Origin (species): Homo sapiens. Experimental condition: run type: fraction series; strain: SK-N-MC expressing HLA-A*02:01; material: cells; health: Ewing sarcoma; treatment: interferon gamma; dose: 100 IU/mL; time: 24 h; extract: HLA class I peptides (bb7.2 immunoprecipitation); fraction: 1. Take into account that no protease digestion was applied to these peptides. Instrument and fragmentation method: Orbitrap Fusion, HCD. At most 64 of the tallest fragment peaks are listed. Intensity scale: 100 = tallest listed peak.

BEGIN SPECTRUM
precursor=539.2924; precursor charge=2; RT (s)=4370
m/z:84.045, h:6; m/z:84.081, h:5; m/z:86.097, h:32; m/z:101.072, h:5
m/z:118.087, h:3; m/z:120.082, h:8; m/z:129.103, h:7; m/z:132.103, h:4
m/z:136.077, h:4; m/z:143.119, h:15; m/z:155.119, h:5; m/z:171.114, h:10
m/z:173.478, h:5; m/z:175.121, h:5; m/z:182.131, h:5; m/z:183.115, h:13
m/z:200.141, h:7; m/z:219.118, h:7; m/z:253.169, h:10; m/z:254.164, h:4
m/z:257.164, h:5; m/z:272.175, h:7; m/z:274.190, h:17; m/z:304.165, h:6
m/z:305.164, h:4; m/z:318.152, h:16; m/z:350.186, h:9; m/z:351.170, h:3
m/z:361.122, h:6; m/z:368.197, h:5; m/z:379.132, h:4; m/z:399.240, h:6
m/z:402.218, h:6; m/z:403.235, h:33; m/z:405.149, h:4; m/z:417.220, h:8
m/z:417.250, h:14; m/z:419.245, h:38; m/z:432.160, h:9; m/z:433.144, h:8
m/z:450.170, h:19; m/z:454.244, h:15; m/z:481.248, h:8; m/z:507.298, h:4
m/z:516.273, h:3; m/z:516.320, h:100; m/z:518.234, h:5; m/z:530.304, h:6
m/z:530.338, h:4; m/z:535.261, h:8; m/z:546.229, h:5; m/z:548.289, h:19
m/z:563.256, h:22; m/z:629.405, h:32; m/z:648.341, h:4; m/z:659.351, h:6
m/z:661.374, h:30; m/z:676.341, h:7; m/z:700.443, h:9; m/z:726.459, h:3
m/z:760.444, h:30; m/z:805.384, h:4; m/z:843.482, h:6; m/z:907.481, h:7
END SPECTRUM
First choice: GLM(+15.99)VLEPRF
Match confidence: 0.99
Modified residues: oxidation on M3; Mass error: +1.3 ppm; Bond coverage: 5 of 8; Protein match: Liprin-beta-1 (PPFIBP1, Q86W92); Residues: 836-844; Stretches of unproven order: G1-L2, P7-F9
Assignments: 419.245 is y3; 86.097 is imm. L/I; 760.444 is y6; 661.374 is y5; 548.289 is y4; 318.152 is b3; 454.244 is y7++; 143.119 is a2; 171.114 is b2; 120.082 is imm. F; 417.220 is b4; 907.481 is y7; 530.304 is b5; 659.351 is b6; 402.218 is y3-NH3; 843.482 is y7-CH4SO; 84.045 is imm. E-H2O; 507.298 is precursor-CH4SO++; 305.164 is y2-NH3